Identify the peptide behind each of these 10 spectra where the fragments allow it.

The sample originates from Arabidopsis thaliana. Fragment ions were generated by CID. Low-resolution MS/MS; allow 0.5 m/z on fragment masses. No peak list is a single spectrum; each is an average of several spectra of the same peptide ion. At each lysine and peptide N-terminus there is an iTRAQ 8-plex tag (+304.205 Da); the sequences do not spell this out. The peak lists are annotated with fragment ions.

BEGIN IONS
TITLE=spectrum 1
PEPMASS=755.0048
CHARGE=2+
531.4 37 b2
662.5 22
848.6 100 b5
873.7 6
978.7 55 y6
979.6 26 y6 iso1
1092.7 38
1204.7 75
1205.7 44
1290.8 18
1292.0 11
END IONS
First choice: ILGFIPIK - strong, 90%
Formula: C60[13C]14H125N15[15N]2O15
Intensity explained: 50%

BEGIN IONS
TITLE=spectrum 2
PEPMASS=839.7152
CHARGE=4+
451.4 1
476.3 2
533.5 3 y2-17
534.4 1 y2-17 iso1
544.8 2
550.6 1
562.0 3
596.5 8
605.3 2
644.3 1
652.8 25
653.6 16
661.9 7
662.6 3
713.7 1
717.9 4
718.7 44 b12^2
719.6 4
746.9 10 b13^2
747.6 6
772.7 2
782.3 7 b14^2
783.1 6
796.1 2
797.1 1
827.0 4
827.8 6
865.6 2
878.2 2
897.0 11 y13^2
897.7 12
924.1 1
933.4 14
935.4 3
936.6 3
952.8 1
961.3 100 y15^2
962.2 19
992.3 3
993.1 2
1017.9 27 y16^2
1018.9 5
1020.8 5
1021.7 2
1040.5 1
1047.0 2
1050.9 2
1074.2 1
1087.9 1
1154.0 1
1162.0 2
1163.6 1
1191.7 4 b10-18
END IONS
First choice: GVSFAVADASILGAPVESM[Oxidation]TLNQQVVK - strong, 90%
Formula: C134[13C]14H247N37[15N]2O46S
Intensity explained: 51%

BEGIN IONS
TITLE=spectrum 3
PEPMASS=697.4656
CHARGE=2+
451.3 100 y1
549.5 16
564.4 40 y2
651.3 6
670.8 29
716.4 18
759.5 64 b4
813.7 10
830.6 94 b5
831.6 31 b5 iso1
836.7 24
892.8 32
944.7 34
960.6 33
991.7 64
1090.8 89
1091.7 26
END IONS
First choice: VLELALK - strong, 90%
Formula: C51[13C]14H116N14[15N]2O16
Intensity explained: 46%

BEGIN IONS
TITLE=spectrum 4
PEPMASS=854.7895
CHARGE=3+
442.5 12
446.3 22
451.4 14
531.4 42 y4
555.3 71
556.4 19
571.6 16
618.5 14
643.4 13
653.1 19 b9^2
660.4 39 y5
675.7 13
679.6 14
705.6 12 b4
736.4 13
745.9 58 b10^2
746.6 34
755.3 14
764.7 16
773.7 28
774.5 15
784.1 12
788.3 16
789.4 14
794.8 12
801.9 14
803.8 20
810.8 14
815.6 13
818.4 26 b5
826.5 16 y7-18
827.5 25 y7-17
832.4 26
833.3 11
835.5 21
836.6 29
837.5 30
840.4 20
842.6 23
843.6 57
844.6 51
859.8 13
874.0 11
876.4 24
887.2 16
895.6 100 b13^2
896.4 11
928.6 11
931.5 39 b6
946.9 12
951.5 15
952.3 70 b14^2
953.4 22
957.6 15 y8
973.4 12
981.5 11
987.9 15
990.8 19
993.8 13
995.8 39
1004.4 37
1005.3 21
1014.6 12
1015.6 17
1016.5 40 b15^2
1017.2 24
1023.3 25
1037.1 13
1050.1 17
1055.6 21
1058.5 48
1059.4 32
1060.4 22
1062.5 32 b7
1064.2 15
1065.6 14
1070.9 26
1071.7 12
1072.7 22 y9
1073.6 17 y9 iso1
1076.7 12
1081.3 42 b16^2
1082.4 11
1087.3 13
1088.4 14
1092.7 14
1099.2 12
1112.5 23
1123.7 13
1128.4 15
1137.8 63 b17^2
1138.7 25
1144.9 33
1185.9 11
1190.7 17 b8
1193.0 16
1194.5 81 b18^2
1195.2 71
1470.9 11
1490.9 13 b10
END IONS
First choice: LASEILMQNWDIALEELNR - strong, 90%
Formula: C106[13C]7H184N29[15N]O35S
Intensity explained: 33%

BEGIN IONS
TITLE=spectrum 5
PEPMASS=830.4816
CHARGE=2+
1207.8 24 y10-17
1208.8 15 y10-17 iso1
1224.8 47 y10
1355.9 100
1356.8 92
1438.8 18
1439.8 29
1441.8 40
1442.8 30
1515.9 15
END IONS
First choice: MSILSTAGSGK - weak, 60%

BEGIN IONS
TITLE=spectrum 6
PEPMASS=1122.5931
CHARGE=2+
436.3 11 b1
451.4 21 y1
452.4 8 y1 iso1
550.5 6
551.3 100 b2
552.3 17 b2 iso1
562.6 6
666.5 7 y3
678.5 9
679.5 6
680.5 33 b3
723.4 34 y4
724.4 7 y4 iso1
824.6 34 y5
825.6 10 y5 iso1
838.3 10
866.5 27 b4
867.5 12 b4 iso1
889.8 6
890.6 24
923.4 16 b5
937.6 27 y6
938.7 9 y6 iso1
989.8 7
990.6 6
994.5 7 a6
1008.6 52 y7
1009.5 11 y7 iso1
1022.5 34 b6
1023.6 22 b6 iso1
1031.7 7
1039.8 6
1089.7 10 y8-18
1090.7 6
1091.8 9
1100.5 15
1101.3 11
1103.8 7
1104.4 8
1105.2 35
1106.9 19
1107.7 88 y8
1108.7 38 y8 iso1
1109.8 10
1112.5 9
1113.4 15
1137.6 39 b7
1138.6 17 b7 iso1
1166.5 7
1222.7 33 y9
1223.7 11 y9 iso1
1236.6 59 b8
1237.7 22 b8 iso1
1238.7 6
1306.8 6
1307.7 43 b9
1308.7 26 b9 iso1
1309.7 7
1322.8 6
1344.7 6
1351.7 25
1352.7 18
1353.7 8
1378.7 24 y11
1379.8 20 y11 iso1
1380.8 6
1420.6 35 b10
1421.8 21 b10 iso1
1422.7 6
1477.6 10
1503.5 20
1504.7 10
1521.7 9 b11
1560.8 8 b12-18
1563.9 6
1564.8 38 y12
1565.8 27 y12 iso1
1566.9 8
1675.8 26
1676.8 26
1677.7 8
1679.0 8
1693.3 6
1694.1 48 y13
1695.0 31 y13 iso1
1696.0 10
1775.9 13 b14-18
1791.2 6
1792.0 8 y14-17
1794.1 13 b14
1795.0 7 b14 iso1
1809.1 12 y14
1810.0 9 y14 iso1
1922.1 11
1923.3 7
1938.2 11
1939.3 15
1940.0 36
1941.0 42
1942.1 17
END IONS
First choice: MDEWGVDVALTGSQK - very strong, 99%
Formula: C84[13C]14H158N24[15N]2O31S
Intensity explained: 66%

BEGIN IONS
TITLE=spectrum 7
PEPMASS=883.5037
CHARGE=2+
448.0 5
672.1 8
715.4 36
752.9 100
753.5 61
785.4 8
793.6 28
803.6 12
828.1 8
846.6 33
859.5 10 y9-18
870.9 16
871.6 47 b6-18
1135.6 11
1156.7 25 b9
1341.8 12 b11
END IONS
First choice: TLLVSAPGLGQYVSG - weak, 60%

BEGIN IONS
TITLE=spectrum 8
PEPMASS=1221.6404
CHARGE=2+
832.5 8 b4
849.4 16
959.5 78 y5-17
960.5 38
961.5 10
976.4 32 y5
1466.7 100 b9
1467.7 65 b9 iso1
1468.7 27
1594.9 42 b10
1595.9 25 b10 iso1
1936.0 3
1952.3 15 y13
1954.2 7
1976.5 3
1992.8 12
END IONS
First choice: WMPIQEYVDQPWNK - strong, 90%
Formula: C100[13C]14H168N26[15N]2O29S
Intensity explained: 76%

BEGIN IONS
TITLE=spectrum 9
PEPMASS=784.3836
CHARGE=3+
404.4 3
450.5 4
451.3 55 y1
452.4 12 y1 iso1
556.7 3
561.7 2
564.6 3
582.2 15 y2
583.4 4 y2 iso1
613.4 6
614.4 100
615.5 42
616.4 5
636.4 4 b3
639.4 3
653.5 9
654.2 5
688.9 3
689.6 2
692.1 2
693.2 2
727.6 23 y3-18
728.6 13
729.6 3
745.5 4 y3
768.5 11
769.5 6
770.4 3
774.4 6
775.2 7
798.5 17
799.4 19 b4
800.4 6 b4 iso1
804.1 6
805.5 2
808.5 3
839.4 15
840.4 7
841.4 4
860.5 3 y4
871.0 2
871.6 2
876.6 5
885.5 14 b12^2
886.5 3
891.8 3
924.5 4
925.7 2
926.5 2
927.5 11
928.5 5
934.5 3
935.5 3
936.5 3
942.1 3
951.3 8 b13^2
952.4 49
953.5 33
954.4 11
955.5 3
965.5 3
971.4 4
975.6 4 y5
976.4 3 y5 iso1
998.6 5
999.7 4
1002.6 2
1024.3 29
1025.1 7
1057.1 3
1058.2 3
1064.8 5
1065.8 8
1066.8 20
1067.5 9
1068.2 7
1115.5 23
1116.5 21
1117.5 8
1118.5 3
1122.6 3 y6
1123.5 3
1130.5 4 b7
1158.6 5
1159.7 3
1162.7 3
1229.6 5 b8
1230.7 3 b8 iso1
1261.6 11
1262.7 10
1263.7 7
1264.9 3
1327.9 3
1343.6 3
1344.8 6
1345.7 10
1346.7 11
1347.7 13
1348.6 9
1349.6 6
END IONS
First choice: DSEYPSFVFDDYMK - strong, 90%
Formula: C94[13C]14H155N21[15N]2O33S
Intensity explained: 21%

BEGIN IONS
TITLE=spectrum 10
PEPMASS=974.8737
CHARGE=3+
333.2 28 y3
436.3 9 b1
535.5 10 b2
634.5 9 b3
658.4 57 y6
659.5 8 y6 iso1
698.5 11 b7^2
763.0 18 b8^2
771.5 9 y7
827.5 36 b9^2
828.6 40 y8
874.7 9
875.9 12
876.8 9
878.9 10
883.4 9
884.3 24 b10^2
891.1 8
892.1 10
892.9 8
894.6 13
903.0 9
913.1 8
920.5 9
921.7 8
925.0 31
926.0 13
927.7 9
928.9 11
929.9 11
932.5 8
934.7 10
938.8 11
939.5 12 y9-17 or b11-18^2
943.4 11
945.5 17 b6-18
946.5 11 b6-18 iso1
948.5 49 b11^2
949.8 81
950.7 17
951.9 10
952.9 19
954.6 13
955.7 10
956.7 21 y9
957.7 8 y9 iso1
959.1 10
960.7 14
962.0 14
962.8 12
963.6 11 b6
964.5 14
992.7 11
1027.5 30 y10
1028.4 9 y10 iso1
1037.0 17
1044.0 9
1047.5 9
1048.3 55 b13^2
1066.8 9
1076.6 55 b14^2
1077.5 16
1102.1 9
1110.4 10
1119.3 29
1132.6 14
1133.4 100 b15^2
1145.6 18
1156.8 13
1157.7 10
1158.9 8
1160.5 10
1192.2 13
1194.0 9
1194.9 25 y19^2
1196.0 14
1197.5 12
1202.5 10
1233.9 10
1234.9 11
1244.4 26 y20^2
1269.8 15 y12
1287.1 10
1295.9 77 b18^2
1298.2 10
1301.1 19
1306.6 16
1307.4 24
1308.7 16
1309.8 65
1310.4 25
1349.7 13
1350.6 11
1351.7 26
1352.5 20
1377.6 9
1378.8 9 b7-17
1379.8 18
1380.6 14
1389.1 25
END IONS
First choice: MVVSELKEELEAQGLPIDGTR - very strong, 99%
Formula: C113[13C]14H216N32[15N]2O41S
Intensity explained: 43%